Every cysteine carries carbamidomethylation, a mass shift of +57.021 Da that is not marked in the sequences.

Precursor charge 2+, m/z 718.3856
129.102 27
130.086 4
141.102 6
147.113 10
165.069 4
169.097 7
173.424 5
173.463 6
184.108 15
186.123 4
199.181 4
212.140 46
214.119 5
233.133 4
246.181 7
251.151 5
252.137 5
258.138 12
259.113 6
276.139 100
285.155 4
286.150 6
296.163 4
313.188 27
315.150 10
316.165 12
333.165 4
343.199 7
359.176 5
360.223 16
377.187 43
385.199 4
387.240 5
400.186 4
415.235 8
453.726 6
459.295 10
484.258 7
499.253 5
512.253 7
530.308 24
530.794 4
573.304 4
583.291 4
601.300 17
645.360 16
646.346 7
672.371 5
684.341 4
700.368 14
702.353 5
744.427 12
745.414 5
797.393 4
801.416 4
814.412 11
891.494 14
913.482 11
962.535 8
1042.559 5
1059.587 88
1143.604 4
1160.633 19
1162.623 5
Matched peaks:
147.113 y1
246.181 y2
360.223 y3
459.295 y4
645.360 y6
744.427 y7
891.494 y8
962.535 y9
1059.587 y10
1160.633 y11
276.139 b2
377.187 b3
453.726 b8^2
129.102 y1-H2O
130.086 y1-NH3
343.199 y3-NH3
1042.559 y10-NH3
1143.604 y11-NH3
212.140 b2-CH4SO
259.113 b2-NH3
313.188 b3-CH4SO
359.176 b3-H2O
913.482 b9-CH4SO
141.102 int PA-CO
169.097 int PA
186.123 int VN-CO
214.119 int VN
285.155 int AVN
316.165 int PAF
400.186 int DAVN
415.235 int PAFV
601.300 int PAFVDA
Ranking:
  M[Oxidation]KTPAFVDAVNVK, probability 99%
Modifications: oxidation on M1
Theoretical neutral mass: 1434.7541 Da
Precursor mass error: +1.8 ppm
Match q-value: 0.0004
Neutral mass: 1434.757 Da

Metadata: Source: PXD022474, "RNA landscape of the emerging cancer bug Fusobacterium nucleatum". The sample is from Fusobacterium nucleatum subsp. nucleatum ATCC 23726. Digested with trypsin. The instrument in this experiment was Orbitrap Fusion; ions were fragmented by HCD.